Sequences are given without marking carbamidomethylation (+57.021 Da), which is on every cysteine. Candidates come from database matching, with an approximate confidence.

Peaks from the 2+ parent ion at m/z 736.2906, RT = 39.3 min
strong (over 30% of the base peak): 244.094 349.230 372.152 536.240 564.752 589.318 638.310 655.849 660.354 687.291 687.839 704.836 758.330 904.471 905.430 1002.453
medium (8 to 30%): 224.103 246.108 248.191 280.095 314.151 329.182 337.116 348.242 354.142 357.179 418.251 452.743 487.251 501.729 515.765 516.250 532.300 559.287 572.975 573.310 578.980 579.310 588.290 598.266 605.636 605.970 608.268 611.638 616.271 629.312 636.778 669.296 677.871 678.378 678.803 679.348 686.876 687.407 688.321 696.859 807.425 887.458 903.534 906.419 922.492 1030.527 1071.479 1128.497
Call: TGSGS[Phospho]PFAGNS[Phospho]PAR[Label:13C(6)]
Match confidence: secure
Modified residues: phosphorylation on S5, phosphorylation on S11 and a heavy SILAC label on R14
Error: +2.0 ppm
Explained intensity: 49%
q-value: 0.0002
Organism: Homo sapiens
Observed mass: 1470.567 Da
Order not fixed by the main ion series: T1-S3, G4-S5, P6-F7, G9-S11, P12-R14
Labelled peaks: {"y6": 687.291, "y3": 349.230, "y9-H3PO4": 904.471, "y7": 758.330, "y9": 1002.453, "y6-H3PO4": 589.318, "y7-H3PO4": 660.354, "y11-H3PO4++": 564.752, "y10-H3PO4++": 536.240, "b5-H3PO4": 372.152, "y9++": 501.729, "y8-H3PO4": 807.425, "b7-H3PO4": 616.271, "y11-H3PO4": 1128.497, "y5-H3PO4": 532.300, "y13-H3PO4++": 636.778, "y9-H3PO4++": 452.743, "y4-H3PO4": 418.251, "b3": 246.108, "y12-H3PO4++": 608.268, "y10-H3PO4": 1071.479}

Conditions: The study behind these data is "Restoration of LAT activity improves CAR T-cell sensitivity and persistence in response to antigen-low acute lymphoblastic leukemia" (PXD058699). Source organism: Homo sapiens. Experimental condition: strain: Jurkat (CD22BBz CAR clone) co-incubated with NALM6; material: cells; time: 15 min co-incubation; extract: phosphopeptides (TiO2 and Fe-NTA enrichment); fraction: high pH fraction 11. Enzymatic digestion was performed using trypsin. MS/MS on Q Exactive HF-X, fragmentation by HCD.